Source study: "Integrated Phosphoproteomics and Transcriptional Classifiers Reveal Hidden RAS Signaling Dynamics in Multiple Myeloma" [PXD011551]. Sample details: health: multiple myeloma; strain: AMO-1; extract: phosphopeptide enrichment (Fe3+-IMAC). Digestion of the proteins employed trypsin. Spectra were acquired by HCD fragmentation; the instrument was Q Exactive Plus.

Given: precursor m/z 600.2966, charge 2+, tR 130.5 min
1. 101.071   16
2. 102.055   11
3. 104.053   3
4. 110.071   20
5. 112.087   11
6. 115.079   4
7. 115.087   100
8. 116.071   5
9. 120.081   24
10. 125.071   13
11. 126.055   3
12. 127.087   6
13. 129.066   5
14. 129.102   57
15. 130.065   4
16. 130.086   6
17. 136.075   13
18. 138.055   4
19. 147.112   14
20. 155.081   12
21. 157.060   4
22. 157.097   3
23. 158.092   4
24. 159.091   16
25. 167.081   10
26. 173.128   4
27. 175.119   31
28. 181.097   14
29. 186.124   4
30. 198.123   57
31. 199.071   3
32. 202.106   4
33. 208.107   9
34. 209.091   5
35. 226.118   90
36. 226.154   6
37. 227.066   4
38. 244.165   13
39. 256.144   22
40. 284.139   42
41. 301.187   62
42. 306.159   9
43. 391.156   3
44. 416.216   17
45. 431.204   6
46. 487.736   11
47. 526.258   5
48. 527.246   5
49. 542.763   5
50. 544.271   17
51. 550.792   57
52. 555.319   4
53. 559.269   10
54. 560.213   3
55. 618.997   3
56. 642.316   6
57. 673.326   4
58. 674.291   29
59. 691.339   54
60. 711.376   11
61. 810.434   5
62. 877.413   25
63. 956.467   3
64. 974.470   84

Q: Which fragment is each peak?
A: 226.118 b2, 974.470 y8, 301.187 y3, 198.123 a2, 129.102 y1-H2O, 691.339 y6, 284.139 internal PW, 674.291 internal PWFQD, 877.413 y7, 120.081 F immonium, 256.144 internal PW-CO, 416.216 y4, 544.271 y5, 101.071 Q immonium, 159.091 W immonium, 147.112 y1, 244.165 y2, 155.081 internal GP, 487.736 y8(2+), 559.269 internal QPWF, 208.107 b2-H2O, 431.204 internal PWF, 226.154 y2-H2O, 127.087 internal GP-CO, 130.086 y1-NH3, 209.091 b2-NH3, 527.246 y5-NH3, 526.258 y5-H2O, 542.763 y9-H2O(2+), 673.326 y6-H2O, 956.467 y8-H2O

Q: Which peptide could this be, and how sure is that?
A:
1. PQPWFQDGPK - very high, 99%